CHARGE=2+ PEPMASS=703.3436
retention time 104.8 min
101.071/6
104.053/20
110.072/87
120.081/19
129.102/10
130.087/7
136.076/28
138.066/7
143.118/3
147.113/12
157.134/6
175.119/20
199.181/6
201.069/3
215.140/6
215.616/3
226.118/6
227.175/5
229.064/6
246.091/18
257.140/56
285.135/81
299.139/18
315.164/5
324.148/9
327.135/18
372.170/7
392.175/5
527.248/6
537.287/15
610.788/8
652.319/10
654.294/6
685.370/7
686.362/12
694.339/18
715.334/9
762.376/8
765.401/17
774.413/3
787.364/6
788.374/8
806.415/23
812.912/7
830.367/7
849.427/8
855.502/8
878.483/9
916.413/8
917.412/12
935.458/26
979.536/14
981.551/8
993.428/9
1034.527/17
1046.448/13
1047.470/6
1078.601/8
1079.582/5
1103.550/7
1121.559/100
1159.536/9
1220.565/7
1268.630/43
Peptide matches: {"HFSVEGQLE(cam)FR": 0.70}
Measured neutral mass: 1404.673 Da
Peak annotations:
101.07 → imm. Q
110.07 → imm. H
120.08 → imm. F
175.12 → y1
257.14 → a2
285.14 → b2
372.17 → b3
694.34 → parent-H2O^2+
806.42 → y6
935.46 → y7
1034.53 → y8
1103.55 → y9-H2O
1121.56 → y9
1268.63 → y10

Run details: Recorded for this sample: organism: Gallus gallus; fraction: high-pH fraction 7. Digestion was done with trypsin. Spectra were recorded on Q Exactive using HCD fragmentation.